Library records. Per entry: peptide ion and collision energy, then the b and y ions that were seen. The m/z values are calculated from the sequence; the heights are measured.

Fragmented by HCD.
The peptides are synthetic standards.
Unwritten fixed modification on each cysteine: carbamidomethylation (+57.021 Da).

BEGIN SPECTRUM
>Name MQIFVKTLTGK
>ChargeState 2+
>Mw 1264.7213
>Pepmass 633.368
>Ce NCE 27
1134.688(6) (y10); 1119.623(4) (b10); 1062.602(4) (b9); 1006.630(90) (y9); 961.554(4) (b8)
893.545(86) (y8); 848.470(3) (b7); 746.477(30) (y7); 647.409(27) (y6); 619.327(6) (b5)
567.848(18) (y10²⁺); 520.259(7) (b4); 519.314(13) (y5); 503.818(23) (y9²⁺); 418.266(3) (y4)
373.190(30) (b3); 305.182(11) (y3); 260.106(100) (b2); 204.134(11) (y2); 147.113(9) (y1)
END SPECTRUM

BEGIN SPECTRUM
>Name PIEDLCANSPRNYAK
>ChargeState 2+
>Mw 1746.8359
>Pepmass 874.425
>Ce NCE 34
1650.790(10) (y14); 1537.706(52) (y13); 1530.701(2) (b13); 1408.664(34) (y12); 1367.637(3) (b12)
1293.637(42) (y11); 1253.594(2) (b11); 1180.553(100) (y10); 1020.522(58) (y9); 1000.440(3) (b9)
949.485(44) (y8); 913.408(3) (b8); 835.442(33) (y7); 825.899(9) (y14²⁺); 801.372(5) (b14²⁺)
799.365(4) (b7); 769.357(13) (y13²⁺); 765.854(4) (b13²⁺); 748.410(47) (y6); 728.328(5) (b6)
704.836(5) (y12²⁺); 684.322(6) (b12²⁺); 651.357(4) (y5); 647.322(9) (y11²⁺); 590.780(7) (y10²⁺)
568.298(13) (b5); 495.256(6) (y4); 455.214(99) (b4); 381.213(5) (y3); 340.187(36) (b3)
218.150(10) (y2); 211.144(70) (b2); 147.113(12) (y1)
END SPECTRUM

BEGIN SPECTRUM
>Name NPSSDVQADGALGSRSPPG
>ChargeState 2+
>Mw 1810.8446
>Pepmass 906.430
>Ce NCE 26
1600.756(13) (y17); 1542.714(26) (b16); 1513.724(34) (y16); 1455.682(6) (b15); 1426.692(21) (y15)
1311.665(29) (y14); 1212.597(100) (y13); 1155.528(12) (b12); 1084.538(77) (y12); 1042.444(14) (b11)
1013.501(58) (y11); 971.406(5) (b10); 914.385(14) (b9); 898.474(74) (y10); 849.408(69) (y18²⁺)
841.453(11) (y9); 820.387(12) (b17²⁺); 800.882(7) (y17²⁺); 799.358(14) (b8); 771.861(9) (b16²⁺)
770.416(42) (y8); 728.321(24) (b7); 657.331(73) (y7); 600.262(40) (b6); 513.278(14) (y5)
501.194(39) (b5); 386.167(6) (b4); 357.177(14) (y4); 299.135(12) (b3); 270.145(83) (y3)
212.103(39) (b2); 173.092(13) (y2)
END SPECTRUM

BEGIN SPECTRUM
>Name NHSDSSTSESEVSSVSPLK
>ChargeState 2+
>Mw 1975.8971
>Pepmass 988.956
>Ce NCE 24
1725.802(67) (y17); 1638.771(18) (y16); 1533.630(14) (b15); 1523.744(23) (y15); 1248.632(22) (y12)
1161.600(20) (y11); 1032.557(19) (y10); 945.354(22) (b9); 931.934(26) (y18²⁺); 717.414(20) (y7)
628.232(12) (b6); 454.168(15) (b4); 444.282(45) (y4); 357.250(33) (y3); 252.109(100) (b2)
END SPECTRUM

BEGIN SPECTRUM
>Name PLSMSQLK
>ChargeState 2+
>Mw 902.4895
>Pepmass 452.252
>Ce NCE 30
806.444(48) (y7); 693.360(100) (y6); 606.328(9) (y5); 516.249(1) (b5); 475.287(13) (y4)
429.217(2) (b4); 388.255(2) (y3); 298.176(6) (b3); 260.197(11) (y2); 211.144(20) (b2)
147.113(20) (y1)
END SPECTRUM

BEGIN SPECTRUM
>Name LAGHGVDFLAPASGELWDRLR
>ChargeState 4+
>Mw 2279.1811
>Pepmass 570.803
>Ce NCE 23
981.515(9) (b10); 910.478(7) (b9); 873.452(1) (y15²⁺); 815.939(1) (y14²⁺); 797.394(12) (b8)
742.404(2) (y13²⁺); 723.040(1) (y20³⁺); 699.361(1) (y19³⁺); 685.862(19) (y12²⁺); 680.353(1) (y18³⁺)
650.344(100) (y11²⁺); 601.817(6) (y10²⁺); 575.306(1) (b12²⁺); 566.299(5) (y9²⁺); 544.295(1) (y14³⁺)
539.788(1) (b11²⁺); 535.299(1) (b6); 522.783(1) (y8²⁺); 495.272(1) (y13³⁺); 491.261(5) (b10²⁺)
457.577(7) (y12³⁺); 455.743(8) (b9²⁺); 444.304(1) (y3); 436.230(1) (b5); 433.898(51) (y11³⁺)
429.751(1) (y6²⁺); 399.201(4) (b8²⁺); 379.209(1) (b4); 325.666(1) (b7²⁺); 222.656(1) (y3²⁺)
185.128(1) (b2); 175.119(1) (y1)
END SPECTRUM

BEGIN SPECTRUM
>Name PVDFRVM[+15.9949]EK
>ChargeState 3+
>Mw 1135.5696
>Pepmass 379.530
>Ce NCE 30
940.456(4) (y7); 825.429(3) (y6); 615.325(7) (b5); 522.259(4) (y4); 520.266(82) (y8²⁺)
495.739(4) (b8²⁺); 470.731(61) (y7²⁺); 431.218(7) (b7²⁺); 423.191(2) (y3); 413.218(100) (y6²⁺)
357.700(3) (b6²⁺); 312.155(27) (b3); 308.166(3) (b5²⁺); 276.155(5) (y2); 197.128(14) (b2)
147.113(20) (y1)
END SPECTRUM

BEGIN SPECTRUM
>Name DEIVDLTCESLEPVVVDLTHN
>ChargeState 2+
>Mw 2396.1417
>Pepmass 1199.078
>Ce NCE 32
1322.695(14) (y12); 1235.663(15) (y11); 1122.579(27) (y10); 993.536(100) (y9); 797.415(23) (y7)
786.388(17) (b7); 698.347(29) (y6); 685.340(16) (b6); 599.278(43) (y5); 572.256(39) (b5)
484.251(14) (y4); 457.229(17) (b4); 371.167(19) (y3); 358.161(85) (b3); 270.120(33) (y2)
245.077(83) (b2)
END SPECTRUM

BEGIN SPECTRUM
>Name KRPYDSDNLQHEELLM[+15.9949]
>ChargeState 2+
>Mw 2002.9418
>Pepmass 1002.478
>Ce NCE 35
1483.692(1) (b12); 1354.650(5) (b11); 1217.591(27) (b10); 1142.551(1) (y9); 1089.532(10) (b9)
976.448(7) (b8); 919.955(19) (b15²⁺); 863.413(55) (b14²⁺); 862.405(21) (b7); 806.871(100) (b13²⁺)
787.365(10) (y6); 747.378(2) (b6); 742.350(54) (b12²⁺); 677.829(33) (b11²⁺); 660.346(32) (b5)
650.307(1) (y5); 609.299(7) (b10²⁺); 521.264(2) (y4); 488.728(2) (b8²⁺); 392.221(4) (y3)
285.203(21) (b2); 279.137(21) (y2); 166.053(21) (y1)
END SPECTRUM

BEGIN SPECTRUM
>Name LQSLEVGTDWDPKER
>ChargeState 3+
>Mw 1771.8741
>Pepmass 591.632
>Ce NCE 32
1331.623(7) (y11); 1202.580(15) (y10); 1103.512(52) (y9); 1046.490(13) (y8); 945.442(18) (y7)
830.416(24) (y6); 830.402(24) (y14²⁺); 766.373(21) (y13²⁺); 722.857(6) (y12²⁺); 666.315(13) (y11²⁺)
644.336(16) (y5); 601.794(26) (y10²⁺); 571.309(1) (b5); 552.259(33) (y9²⁺); 529.309(100) (y4)
523.749(6) (y8²⁺); 473.225(6) (y7²⁺); 432.257(3) (y3); 415.711(8) (y6²⁺); 329.182(11) (b3)
322.672(1) (y5²⁺); 304.162(5) (y2); 265.158(19) (y4²⁺); 242.150(41) (b2); 175.119(9) (y1)
END SPECTRUM

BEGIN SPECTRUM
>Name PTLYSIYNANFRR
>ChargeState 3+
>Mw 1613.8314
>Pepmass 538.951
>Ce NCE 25
1140.591(1) (y9); 952.477(1) (b8); 940.475(1) (y7); 838.435(1) (b7); 777.411(1) (y6)
759.397(79) (y12²⁺); 720.867(1) (b12²⁺); 708.873(100) (y11²⁺); 675.371(1) (b6); 663.369(1) (y5)
652.331(65) (y10²⁺); 592.331(1) (y4); 570.799(33) (y9²⁺); 562.287(1) (b5); 527.283(6) (y8²⁺)
478.288(1) (y3); 475.255(2) (b4); 470.741(4) (y7²⁺); 389.209(1) (y6²⁺); 332.188(1) (y5²⁺)
312.192(5) (b3); 199.108(18) (b2); 175.119(2) (y1)
END SPECTRUM

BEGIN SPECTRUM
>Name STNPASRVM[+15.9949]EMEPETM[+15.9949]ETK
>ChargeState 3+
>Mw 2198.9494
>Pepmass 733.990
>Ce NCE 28
1006.442(34) (y17²⁺); 980.424(7) (y8); 949.421(100) (y16²⁺); 900.894(11) (y15²⁺); 865.376(11) (y14²⁺)
851.382(35) (y7); 813.421(2) (b8); 754.329(2) (y6); 625.286(5) (y5); 610.774(2) (b11²⁺)
524.238(5) (y4); 426.194(17) (y7²⁺); 303.130(5) (b3); 189.087(10) (b2); 147.113(6) (y1)
END SPECTRUM

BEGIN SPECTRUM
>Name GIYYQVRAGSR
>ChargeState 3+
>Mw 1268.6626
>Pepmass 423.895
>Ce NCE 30
550.286(100) (y9²⁺); 468.754(30) (y8²⁺); 390.210(1) (y4); 387.222(9) (y7²⁺); 334.176(1) (b3)
323.193(1) (y6²⁺); 319.172(1) (y3); 273.659(1) (y5²⁺); 175.119(4) (y1); 171.113(5) (b2)
END SPECTRUM